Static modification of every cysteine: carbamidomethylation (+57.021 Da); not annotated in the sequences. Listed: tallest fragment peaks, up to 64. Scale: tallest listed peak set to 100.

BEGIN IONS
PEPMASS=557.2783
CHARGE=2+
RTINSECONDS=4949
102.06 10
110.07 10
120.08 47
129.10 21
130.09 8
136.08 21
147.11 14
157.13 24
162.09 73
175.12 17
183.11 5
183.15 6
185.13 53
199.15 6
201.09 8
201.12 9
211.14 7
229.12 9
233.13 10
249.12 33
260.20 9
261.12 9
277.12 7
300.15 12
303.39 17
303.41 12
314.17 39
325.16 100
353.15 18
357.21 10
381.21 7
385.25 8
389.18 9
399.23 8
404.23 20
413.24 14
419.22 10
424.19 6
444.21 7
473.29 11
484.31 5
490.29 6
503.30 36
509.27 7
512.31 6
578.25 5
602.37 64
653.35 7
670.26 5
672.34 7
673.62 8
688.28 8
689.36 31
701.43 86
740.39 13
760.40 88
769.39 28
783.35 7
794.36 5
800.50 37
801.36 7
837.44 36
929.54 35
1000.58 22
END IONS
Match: FEPSYTELK
Probability correct: 99%
Alternatives: -
PTMs: none; Chemical formula: C52H76N10O17; Intensity explained: 19%; Cleavages seen: 6 of 8; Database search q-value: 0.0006; From protein: RE39339p (Pdpr, Q8MQN6); Residues: 119-127; Species: Drosophila melanogaster; Order not shown by the fragments: F1-E2, T6-E7
Labelled peaks: 102.06 Imm-E | 120.08 Imm-F | 129.10 y1-H2O | 130.09 y1-NH3 | 136.08 Imm-Y | 147.11 y1 | 249.12 a2 | 260.20 y2 | 277.12 b2 | 419.22 y7++ | 490.29 y4 | 653.35 y5 | 740.39 y6 | 837.44 y7
Likely also present: IAEVVVVSAAR (2+, m/z 557.34): 175.12 y1 | 185.13 b2 | 314.17 b3 | 404.23 y4 | 413.24 b4 | 503.30 y5 | 512.31 b5 | 602.37 y6 | 701.43 y7 | 800.50 y8 | 929.54 y9 | 1000.58 y10

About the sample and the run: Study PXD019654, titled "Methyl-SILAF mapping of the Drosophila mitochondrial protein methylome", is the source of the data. Species: Drosophila melanogaster. The digesting enzyme was trypsin. Note that fragmentation was by HCD.